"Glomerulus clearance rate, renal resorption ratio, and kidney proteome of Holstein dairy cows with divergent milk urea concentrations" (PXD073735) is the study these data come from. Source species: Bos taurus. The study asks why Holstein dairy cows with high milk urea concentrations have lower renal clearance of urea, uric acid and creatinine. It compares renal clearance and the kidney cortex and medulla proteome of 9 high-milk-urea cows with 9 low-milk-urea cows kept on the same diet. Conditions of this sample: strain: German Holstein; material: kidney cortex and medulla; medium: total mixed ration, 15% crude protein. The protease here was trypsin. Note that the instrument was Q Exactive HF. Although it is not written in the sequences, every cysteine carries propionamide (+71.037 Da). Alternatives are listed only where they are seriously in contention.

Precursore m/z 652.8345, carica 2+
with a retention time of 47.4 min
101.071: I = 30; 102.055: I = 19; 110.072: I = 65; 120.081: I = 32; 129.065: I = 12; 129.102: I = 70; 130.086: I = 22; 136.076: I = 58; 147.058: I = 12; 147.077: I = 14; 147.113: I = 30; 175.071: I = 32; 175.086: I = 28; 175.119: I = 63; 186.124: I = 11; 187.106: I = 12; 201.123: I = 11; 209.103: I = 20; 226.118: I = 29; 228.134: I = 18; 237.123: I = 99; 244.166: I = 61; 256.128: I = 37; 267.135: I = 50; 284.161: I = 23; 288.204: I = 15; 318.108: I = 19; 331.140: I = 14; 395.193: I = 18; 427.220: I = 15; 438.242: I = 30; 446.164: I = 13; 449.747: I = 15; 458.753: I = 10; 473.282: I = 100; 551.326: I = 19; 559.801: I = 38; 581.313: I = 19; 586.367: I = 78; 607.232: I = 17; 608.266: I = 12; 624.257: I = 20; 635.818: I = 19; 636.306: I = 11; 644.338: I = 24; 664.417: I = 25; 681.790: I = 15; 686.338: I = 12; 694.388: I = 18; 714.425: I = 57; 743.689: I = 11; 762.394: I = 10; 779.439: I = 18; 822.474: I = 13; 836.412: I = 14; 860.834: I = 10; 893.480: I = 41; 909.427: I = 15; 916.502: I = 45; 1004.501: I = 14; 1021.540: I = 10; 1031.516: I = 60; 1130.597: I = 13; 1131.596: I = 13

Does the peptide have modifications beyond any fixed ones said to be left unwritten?
Yes - oxidation on W5.

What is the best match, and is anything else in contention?
SSVDW(+15.99)QIGQLR (confidence 90%)

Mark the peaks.
473.28 is y4; 586.37 is y5; 175.12 is y1; 1031.52 is y8; 714.43 is y6; 916.50 is y7; 256.13 is b3-H2O; 175.07 is b2; 101.07 is Imm-Q; 288.20 is y2; 147.08 is a2; 446.16 is internal DW(+15.99)Q; 1131.60 is y9+i; 1130.60 is y9; 458.75 is y7²⁺

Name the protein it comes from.
Argininosuccinate lyase (ASL, Q3SZJ0), residues 446 to 456.

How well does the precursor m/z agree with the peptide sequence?
The error is +1.8 ppm relative to the theoretical m/z of 652.8333.

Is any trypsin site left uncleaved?
Missed sites: 0.